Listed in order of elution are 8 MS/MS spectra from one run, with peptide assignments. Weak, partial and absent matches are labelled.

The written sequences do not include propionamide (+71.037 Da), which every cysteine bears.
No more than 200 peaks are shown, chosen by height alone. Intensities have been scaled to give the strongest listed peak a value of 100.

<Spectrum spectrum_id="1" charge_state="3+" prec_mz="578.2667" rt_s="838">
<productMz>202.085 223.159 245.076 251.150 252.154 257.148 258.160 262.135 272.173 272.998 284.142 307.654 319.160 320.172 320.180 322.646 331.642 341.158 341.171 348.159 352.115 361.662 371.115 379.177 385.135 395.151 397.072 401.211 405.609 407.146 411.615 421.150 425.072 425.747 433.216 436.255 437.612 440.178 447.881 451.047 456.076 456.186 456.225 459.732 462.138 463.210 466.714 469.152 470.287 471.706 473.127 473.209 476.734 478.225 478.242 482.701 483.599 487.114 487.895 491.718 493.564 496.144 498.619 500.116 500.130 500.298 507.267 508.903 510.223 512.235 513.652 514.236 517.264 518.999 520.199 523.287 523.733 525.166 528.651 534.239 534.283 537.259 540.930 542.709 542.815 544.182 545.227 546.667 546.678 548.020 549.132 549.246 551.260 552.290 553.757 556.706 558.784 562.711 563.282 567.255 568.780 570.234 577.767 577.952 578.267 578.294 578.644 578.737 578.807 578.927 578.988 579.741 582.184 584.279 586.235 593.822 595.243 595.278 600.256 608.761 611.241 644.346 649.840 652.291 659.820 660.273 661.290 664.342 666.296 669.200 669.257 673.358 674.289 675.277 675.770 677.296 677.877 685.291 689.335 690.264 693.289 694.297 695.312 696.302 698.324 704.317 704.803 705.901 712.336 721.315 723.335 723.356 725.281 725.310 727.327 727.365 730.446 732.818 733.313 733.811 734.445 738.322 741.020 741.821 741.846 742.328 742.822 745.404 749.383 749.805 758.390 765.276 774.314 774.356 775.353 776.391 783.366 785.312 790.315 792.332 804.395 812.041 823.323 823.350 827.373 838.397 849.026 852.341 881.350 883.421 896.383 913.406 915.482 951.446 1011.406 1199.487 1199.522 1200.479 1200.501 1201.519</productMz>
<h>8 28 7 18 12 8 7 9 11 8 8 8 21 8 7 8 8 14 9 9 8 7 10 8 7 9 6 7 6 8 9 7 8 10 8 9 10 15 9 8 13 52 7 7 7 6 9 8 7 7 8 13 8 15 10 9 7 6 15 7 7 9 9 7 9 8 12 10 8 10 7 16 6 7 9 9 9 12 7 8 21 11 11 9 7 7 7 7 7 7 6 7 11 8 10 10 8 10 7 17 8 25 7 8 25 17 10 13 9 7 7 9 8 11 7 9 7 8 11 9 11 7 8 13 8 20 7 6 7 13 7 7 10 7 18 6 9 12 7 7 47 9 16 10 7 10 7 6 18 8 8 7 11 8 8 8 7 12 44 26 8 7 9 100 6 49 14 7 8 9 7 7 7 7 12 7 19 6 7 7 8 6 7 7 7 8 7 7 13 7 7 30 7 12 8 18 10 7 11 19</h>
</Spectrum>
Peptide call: HIPWGDNSNQQHGDK, 0.99
Matched peaks:
* 741.82 = y13^2+
* 456.19 = internal PWGD
* 742.33 = y13^2+ isotope
* 693.29 = y12^2+
* 733.31 = y13-17^2+
* 913.41 = y8
* 223.16 = a2
* 733.81 = y13-17^2+ isotope
* 570.23 = internal PWGDN
* 578.27 = p^3+
* 534.28 = b4
* 319.16 = y3
* 1199.49 = y11
* 712.34 = y6
* 251.15 = b2
* 567.26 = y5-17
* 514.24 = y9^2+
* 695.31 = y6-17
* 341.16 = internal PWG
* 732.82 = y13-18^2+
* 600.26 = y11^2+
* 1200.50 = y11 isotope
* 584.28 = y5
* 262.14 = y2
* 348.16 = y6-17^2+
* 727.33 = b13-18^2+
* 896.38 = y8-17
* 456.23 = y4

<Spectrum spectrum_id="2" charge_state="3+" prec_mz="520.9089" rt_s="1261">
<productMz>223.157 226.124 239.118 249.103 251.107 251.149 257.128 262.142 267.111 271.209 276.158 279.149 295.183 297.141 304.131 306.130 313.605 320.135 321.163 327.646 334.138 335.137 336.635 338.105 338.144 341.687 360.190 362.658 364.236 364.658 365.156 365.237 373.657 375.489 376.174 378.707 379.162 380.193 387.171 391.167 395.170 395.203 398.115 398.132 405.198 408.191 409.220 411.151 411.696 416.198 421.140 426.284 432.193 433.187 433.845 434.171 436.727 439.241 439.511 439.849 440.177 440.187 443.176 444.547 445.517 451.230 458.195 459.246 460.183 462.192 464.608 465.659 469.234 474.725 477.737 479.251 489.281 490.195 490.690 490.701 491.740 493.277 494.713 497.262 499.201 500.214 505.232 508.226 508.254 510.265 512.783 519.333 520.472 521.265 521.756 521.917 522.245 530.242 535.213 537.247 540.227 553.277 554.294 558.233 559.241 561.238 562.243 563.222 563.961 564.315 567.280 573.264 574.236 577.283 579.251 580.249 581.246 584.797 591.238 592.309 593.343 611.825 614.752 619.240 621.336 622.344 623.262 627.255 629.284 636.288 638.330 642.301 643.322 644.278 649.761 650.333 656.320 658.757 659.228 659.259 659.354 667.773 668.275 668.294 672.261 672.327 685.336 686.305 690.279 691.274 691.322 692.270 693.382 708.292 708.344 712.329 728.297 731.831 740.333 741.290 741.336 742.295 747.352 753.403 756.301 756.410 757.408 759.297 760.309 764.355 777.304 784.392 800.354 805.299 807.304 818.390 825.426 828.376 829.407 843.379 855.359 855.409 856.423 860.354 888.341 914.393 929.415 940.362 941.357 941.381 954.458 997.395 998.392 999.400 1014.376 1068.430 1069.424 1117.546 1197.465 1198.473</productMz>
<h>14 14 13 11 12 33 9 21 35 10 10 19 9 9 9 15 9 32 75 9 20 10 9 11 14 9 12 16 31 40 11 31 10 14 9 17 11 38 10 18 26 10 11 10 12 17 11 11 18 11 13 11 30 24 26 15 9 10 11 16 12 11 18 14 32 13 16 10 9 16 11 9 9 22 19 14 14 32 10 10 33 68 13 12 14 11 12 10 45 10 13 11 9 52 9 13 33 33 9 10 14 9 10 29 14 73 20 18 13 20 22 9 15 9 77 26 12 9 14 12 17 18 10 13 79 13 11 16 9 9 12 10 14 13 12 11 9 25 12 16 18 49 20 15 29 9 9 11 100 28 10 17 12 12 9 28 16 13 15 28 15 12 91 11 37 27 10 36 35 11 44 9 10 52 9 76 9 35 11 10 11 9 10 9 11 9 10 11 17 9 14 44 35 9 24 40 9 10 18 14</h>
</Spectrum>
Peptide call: none found

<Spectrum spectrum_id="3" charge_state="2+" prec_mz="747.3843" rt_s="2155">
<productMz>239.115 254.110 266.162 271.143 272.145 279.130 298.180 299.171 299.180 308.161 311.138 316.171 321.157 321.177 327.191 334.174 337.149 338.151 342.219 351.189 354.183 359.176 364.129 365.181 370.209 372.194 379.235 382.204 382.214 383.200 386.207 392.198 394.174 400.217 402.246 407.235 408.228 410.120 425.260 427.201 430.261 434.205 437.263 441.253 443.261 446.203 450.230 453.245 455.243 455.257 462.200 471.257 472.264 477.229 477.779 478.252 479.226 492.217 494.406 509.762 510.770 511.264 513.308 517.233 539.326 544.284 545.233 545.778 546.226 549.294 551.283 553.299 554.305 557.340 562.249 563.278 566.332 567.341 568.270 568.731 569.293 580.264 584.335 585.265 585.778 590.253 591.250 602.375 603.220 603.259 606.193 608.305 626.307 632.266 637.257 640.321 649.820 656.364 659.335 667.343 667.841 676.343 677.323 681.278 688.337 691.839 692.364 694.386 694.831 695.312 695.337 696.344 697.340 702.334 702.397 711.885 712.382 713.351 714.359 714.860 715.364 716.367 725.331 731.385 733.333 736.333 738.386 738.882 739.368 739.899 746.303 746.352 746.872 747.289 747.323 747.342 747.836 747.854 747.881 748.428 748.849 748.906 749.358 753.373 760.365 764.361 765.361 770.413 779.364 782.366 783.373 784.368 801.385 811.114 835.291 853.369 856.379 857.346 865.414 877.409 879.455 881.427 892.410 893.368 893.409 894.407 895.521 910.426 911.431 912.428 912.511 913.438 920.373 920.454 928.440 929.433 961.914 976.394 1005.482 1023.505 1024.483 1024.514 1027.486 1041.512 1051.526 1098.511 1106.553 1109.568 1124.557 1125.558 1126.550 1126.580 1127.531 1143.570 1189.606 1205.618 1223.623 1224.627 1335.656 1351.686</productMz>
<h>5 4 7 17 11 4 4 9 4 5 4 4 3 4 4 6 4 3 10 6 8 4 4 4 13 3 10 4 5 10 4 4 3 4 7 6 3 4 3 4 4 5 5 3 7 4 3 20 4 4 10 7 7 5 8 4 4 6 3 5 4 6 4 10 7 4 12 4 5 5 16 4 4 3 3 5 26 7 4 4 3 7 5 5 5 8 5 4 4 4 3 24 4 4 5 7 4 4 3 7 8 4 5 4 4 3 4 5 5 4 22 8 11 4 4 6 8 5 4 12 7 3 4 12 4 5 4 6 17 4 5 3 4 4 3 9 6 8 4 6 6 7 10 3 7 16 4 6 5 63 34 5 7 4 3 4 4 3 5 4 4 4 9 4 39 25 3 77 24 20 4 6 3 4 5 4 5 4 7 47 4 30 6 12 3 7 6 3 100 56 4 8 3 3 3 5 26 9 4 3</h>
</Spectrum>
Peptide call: AAQVTIQSSGT(-h2o)FSSK, 0.30 or AAQVTIQSSGTFS(-h2o)SK, 0.30 or AAQVTIQSSGTFSS(-h2o)K, 0.30
The doubt is over which residue is modified.
Matched peaks for the leading candidate:
* 1124.56 = y11
* 910.43 = y9
* 782.37 = y8
* 1125.56 = y11 isotope
* 1023.51 = y10
* 893.41 = y9-17
* 783.37 = y8 isotope
* 1024.51 = y10 isotope
* 1223.62 = y12
* 566.33 = b6-18
* 894.41 = y9-17 isotope
* 608.31 = y6
* 911.43 = y9 isotope
* 695.34 = y7
* 912.43 = y9 2nd isotope
* 453.25 = b5-18
* 271.14 = b3
* 764.36 = y8-18
* 551.28 = y5
* 370.21 = b4
* 892.41 = y9-18
* 1224.63 = y12 isotope
* 299.17 = internal AQV
* 667.84 = y13-17^2+
* 696.34 = y7 isotope
* 443.26 = a5
* 667.34 = y13-18^2+
* 471.26 = b5
* 567.34 = b6-18 isotope
* 738.88 = p-18^2+ isotope
* 913.44 = y9 3rd isotope
* 1106.55 = y11-18
* 694.39 = b7-18
* 584.34 = b6
* 677.32 = y7-18
* 1205.62 = y12-18
* 676.34 = y13^2+
* 254.11 = b3-17
* 400.22 = internal AQVT
* 738.39 = p-18^2+
* 765.36 = y8-18 isotope
* 321.18 = y3
* 1351.69 = y13
* 450.23 = y4-18

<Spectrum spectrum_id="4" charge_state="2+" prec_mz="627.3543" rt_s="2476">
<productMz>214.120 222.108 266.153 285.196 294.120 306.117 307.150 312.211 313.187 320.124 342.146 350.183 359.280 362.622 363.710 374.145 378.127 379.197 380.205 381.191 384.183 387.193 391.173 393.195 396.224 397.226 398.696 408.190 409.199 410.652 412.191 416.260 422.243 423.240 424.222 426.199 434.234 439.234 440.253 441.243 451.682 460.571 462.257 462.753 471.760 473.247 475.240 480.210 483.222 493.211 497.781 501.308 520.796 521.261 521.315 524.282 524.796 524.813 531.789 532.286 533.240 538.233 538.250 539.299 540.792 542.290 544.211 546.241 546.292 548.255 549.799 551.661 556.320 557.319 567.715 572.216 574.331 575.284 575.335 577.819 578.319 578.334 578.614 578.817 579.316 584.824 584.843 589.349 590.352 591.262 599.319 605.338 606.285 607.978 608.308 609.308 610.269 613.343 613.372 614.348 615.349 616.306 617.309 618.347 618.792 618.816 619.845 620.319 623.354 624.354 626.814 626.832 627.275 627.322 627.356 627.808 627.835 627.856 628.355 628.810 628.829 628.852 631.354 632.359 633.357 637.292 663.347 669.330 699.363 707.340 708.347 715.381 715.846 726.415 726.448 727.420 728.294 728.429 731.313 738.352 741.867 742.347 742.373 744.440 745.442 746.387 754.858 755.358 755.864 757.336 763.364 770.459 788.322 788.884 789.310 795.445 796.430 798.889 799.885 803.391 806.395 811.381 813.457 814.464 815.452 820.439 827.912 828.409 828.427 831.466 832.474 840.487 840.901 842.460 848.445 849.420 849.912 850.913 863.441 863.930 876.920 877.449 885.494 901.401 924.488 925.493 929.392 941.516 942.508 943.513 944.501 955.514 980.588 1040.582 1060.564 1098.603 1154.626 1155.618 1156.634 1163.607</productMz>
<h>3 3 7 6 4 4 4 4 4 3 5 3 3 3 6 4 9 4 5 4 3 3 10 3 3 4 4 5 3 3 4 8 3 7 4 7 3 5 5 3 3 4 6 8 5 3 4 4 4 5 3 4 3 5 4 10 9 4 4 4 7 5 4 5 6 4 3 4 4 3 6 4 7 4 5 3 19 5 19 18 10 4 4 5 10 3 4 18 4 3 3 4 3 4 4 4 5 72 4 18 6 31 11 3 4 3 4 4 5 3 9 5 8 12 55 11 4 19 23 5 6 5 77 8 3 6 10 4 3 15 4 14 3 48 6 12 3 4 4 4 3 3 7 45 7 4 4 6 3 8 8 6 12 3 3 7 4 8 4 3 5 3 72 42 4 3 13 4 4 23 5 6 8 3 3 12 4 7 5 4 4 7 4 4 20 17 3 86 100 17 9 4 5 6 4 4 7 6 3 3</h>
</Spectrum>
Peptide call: VGGVQS(-h2o)LGGTGALR, 0.90
Matched peaks:
* 941.52 = y10
* 631.35 = y7
* 813.46 = y9
* 613.34 = y7-18
* 627.36 = p^2+
* 726.42 = y8-18
* 744.44 = y8
* 814.46 = y9 isotope
* 628.36 = p^2+ 2nd isotope
* 924.49 = y10-17
* 627.86 = p^2+ isotope
* 574.33 = y6
* 577.82 = y13^2+
* 614.35 = y7-18 isotope
* 925.49 = y10-17 isotope
* 727.42 = y8-18 isotope
* 578.32 = y13^2+ isotope
* 663.35 = b8-17
* 632.36 = y7 isotope
* 462.75 = y10-17^2+
* 416.26 = y4
* 877.45 = b11-18
* 1154.63 = y13
* 423.24 = b5-18
* 556.32 = y6-18
* 795.45 = y9-18
* 745.44 = y8 isotope
* 615.35 = y7-18 2nd isotope
* 540.79 = y12-17^2+
* 1040.58 = y11
* 462.26 = y10-18^2+
* 623.35 = b7
* 628.85 = p^2+ 3rd isotope
* 578.82 = y13^2+ 2nd isotope
* 424.22 = b5-17
* 557.32 = y6-18 isotope
* 796.43 = y9-17
* 605.34 = b7-18
* 728.43 = y8-18 2nd isotope
* 313.19 = b4
* 820.44 = b10-18
* 618.35 = p-18^2+
* 214.12 = b3
* 520.80 = y11^2+
* 441.24 = b5
* 633.36 = y7 2nd isotope
* 624.35 = b7 isotope

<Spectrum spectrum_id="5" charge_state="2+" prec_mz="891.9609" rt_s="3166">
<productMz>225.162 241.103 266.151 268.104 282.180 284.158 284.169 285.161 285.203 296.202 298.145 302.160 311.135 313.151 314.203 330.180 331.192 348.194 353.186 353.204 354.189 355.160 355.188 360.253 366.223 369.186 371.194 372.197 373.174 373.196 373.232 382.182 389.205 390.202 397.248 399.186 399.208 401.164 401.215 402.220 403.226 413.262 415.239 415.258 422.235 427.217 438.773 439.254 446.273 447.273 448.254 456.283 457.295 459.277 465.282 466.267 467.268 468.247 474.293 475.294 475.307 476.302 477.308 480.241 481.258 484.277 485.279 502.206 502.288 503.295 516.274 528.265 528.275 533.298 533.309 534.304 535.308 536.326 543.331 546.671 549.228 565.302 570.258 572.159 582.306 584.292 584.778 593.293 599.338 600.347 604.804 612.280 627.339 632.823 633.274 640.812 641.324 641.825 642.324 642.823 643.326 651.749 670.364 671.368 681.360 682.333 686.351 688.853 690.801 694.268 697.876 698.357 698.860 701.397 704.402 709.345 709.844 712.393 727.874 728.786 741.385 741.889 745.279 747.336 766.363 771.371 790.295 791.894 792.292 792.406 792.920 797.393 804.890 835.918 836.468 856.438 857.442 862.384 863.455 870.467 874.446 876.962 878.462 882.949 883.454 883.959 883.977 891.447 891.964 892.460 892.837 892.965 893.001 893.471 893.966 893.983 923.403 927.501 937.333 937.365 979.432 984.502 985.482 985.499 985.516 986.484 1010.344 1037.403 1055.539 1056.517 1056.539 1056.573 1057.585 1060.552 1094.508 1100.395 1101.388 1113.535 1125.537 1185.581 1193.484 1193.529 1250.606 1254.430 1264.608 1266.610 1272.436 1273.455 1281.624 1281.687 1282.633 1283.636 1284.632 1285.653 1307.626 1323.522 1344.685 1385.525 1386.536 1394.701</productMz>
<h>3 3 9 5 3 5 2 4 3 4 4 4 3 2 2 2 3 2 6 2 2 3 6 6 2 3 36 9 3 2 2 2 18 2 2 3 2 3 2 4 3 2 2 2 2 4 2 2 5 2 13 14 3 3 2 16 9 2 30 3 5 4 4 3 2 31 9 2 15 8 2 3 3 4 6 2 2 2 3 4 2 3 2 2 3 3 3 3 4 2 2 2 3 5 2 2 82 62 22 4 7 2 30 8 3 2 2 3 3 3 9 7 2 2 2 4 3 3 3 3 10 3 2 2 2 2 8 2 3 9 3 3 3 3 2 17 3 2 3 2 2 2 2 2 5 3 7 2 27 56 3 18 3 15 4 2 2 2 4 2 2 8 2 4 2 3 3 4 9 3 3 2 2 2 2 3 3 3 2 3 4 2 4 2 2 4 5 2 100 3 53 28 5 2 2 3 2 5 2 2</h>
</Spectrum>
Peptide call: LSTSIPEAQWHSSLAR, 0.99
Matched peaks:
* 1281.62 = y11
* 641.32 = y11^2+
* 641.83 = y11^2+ isotope
* 892.46 = p^2+ isotope
* 1282.63 = y11 isotope
* 371.19 = b4-18
* 484.28 = b5-18
* 670.36 = y6
* 474.29 = a5
* 1283.64 = y11 2nd isotope
* 891.96 = p^2+
* 642.32 = y11^2+ 2nd isotope
* 389.21 = b4
* 892.97 = p^2+ 2nd isotope
* 856.44 = y7
* 502.29 = b5
* 893.47 = p^2+ 3rd isotope
* 741.39 = y13^2+
* 485.28 = b5-18 isotope
* 1055.54 = y9
* 697.88 = y12^2+
* 372.20 = b4-18 isotope
* 671.37 = y6 isotope
* 984.50 = y8
* 503.30 = b5 isotope
* 533.31 = y5
* 1284.63 = y11 3rd isotope
* 284.16 = b3-18
* 883.45 = p-17^2+
* 446.27 = y4
* 985.50 = y8 isotope
* 427.22 = internal SIPE
* 599.34 = b6
* 642.82 = y11^2+ 3rd isotope
* 1250.61 = b11
* 857.44 = y7 isotope
* 475.29 = a5 isotope
* 528.28 = y9^2+
* 804.89 = b15^2+
* 883.96 = p-17^2+ isotope
* 584.29 = y10-17^2+
* 1056.54 = y9 isotope
* 741.89 = y13^2+ isotope
* 688.85 = y12-18^2+
* 791.89 = y14^2+
* 447.27 = y4 isotope
* 882.95 = p-18^2+
* 612.28 = internal PEAQW
* 516.27 = y5-17
* 1264.61 = y11-17
* 1394.70 = y12

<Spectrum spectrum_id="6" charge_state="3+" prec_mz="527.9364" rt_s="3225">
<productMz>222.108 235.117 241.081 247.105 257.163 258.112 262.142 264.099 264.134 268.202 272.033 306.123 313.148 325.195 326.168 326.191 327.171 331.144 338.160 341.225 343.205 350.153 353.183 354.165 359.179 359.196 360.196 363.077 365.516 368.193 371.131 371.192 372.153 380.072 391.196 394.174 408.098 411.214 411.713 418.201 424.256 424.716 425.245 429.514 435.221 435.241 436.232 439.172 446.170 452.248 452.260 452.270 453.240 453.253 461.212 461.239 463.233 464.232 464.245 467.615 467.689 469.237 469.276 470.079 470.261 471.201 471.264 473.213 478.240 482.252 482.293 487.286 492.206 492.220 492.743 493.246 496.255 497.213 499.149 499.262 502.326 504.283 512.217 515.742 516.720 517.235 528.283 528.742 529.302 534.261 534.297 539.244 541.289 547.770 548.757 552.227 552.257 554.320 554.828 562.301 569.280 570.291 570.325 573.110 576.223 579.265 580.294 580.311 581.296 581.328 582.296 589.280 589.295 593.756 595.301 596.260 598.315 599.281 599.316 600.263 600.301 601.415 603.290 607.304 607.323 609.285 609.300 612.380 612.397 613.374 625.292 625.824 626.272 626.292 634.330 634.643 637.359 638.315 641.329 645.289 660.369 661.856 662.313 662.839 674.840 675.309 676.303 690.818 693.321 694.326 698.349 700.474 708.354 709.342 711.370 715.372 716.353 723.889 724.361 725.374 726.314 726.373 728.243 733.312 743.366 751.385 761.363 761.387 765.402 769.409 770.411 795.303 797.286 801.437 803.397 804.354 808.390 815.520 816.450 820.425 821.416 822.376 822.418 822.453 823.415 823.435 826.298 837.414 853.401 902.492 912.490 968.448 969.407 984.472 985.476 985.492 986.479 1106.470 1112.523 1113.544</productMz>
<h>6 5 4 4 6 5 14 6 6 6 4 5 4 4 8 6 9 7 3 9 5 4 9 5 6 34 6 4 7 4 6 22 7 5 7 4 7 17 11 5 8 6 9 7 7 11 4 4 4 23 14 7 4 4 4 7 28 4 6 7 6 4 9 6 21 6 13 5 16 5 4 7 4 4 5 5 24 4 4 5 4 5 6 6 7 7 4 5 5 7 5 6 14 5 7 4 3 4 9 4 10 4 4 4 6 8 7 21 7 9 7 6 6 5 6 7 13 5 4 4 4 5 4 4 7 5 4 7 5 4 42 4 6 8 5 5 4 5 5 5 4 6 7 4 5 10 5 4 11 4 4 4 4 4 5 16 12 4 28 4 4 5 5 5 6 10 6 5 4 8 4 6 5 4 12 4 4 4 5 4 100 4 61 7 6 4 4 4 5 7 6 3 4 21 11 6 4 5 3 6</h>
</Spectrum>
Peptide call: QELVQYPVEHPDK, 0.99
Matched peaks:
* 821.42 = y7
* 822.42 = y7 isotope
* 625.29 = y5
* 359.20 = y3
* 724.36 = y6
* 463.23 = internal PVEH
* 496.26 = y4
* 452.25 = b4-18
* 371.19 = b3
* 580.31 = b5-18
* 470.26 = b4
* 984.47 = y8
* 411.21 = y7^2+
* 478.24 = y4-18
* 262.14 = y2
* 598.32 = b5
* 471.26 = b4 isotope
* 803.40 = y7-18
* 985.48 = y8 isotope
* 411.71 = y7^2+ isotope
* 675.31 = internal PVEHPD
* 353.18 = b3-18
* 626.29 = y5 isotope
* 581.30 = b5-17
* 391.20 = internal VQY
* 823.42 = y7 2nd isotope
* 743.37 = b6-18
* 360.20 = y3 isotope
* 354.17 = b3-17
* 493.25 = y8^2+ isotope
* 504.28 = internal LVQY
* 492.74 = y8^2+
* 761.39 = b6
* 235.12 = internal HP
* 258.11 = b2
* 547.77 = y9-18^2+
* 453.24 = b4-17
* 599.32 = b5 isotope
* 313.15 = y5^2+
* 241.08 = b2-17
* 709.34 = b12-18^2+
* 464.23 = internal PVEH isotope
* 986.48 = y8 2nd isotope
* 570.33 = a5
* 662.84 = y11^2+
* 1112.52 = y9

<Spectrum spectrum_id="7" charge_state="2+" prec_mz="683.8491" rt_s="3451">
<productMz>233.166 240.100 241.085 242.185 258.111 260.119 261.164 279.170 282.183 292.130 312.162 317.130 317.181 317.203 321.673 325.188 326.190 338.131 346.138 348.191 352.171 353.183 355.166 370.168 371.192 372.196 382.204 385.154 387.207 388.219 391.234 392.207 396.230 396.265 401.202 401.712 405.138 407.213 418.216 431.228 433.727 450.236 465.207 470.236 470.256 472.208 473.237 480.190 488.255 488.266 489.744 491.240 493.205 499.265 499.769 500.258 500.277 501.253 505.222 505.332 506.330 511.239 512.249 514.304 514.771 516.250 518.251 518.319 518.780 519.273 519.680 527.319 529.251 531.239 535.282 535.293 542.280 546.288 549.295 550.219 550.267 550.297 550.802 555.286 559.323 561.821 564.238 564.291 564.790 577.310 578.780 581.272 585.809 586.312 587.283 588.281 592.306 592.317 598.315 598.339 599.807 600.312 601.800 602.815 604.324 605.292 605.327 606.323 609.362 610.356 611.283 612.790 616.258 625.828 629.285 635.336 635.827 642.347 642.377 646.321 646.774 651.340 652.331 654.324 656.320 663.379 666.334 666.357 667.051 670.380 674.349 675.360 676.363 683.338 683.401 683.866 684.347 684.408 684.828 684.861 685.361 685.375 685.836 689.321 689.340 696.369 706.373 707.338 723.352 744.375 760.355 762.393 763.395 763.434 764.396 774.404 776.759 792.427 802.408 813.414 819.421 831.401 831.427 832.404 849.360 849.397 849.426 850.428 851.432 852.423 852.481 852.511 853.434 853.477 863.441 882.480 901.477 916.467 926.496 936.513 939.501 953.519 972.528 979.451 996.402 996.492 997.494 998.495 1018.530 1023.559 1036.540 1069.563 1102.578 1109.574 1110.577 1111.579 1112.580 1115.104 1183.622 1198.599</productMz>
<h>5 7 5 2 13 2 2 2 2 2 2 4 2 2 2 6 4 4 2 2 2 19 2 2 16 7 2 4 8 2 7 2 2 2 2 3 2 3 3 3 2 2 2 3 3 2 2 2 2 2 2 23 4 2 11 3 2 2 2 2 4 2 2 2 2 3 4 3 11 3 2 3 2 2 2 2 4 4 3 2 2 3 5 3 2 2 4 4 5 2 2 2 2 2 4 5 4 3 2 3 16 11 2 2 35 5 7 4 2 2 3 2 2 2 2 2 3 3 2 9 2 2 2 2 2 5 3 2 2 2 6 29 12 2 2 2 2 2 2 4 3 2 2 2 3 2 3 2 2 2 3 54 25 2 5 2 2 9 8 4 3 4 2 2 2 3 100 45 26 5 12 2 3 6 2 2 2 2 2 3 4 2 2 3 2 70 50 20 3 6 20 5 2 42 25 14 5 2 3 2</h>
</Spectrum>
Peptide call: EQLFSSALCAAR, 0.99
Matched peaks:
* 849.43 = y8
* 996.49 = y9
* 762.39 = y7
* 997.49 = y9 isotope
* 850.43 = y8 isotope
* 1109.57 = y10
* 604.32 = y5
* 675.36 = y6
* 851.43 = y8 2nd isotope
* 1110.58 = y10 isotope
* 763.40 = y7 isotope
* 491.24 = y4
* 998.50 = y9 2nd isotope
* 353.18 = b3-18
* 371.19 = b3
* 1111.58 = y10 2nd isotope
* 258.11 = b2
* 676.36 = y6 isotope
* 372.20 = b3 isotope
* 605.33 = y5 isotope
* 240.10 = b2-18
* 241.09 = b2-17
* 764.40 = y7 2nd isotope
* 1112.58 = y10 3rd isotope
* 605.29 = b5
* 546.29 = y10-18^2+
* 317.13 = internal CAA
* 587.28 = b5-18
* 555.29 = y10^2+
* 348.19 = internal LFS
* 744.38 = y7-18
* 489.74 = y9-18^2+

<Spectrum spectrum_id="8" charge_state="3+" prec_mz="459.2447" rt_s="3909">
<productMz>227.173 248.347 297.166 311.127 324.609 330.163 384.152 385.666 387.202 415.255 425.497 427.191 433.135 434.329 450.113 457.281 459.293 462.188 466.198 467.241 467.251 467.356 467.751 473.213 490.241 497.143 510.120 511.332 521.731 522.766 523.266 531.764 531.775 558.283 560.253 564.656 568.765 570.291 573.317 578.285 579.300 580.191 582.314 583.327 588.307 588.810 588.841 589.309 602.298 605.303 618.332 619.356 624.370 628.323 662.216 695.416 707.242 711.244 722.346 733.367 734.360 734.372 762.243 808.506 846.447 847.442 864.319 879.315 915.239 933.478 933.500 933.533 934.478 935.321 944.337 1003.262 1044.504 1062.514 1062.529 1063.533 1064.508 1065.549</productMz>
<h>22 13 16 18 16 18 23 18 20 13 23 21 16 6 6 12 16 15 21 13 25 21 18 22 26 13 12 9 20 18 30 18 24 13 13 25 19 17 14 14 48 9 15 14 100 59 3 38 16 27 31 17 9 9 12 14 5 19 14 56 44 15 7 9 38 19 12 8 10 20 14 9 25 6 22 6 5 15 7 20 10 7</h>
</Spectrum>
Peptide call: SILESLDKWER, 0.99
Matched peaks:
* 588.31 = y9^2+
* 588.81 = y9^2+ isotope
* 733.37 = y5
* 579.30 = y9-18^2+
* 589.31 = y9^2+ 2nd isotope
* 846.45 = y6
* 618.33 = y4
* 490.24 = y3
* 473.21 = y3-17
* 933.48 = y7
* 330.16 = internal LES
* 531.76 = y8^2+
* 734.37 = y5 isotope
* 467.24 = y7^2+
* 1062.53 = y8
* 1044.50 = y8-18

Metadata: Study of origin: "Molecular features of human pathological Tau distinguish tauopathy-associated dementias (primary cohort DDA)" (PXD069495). In terms of species, the sample is from Homo sapiens. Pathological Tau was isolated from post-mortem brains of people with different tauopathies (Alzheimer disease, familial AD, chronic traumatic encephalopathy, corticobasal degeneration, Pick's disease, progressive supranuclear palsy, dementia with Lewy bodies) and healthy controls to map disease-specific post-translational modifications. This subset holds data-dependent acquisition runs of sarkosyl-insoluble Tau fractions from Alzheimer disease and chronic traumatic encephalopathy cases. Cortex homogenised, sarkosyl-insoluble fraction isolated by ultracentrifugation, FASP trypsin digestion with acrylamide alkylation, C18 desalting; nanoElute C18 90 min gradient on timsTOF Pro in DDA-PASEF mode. Recorded for this sample: material: cerebral cortex; clinical group: Alzheimer disease; extract: sarkosyl-insoluble fraction. The enzyme used for digestion was trypsin. Spectra were acquired on timsTOF Pro.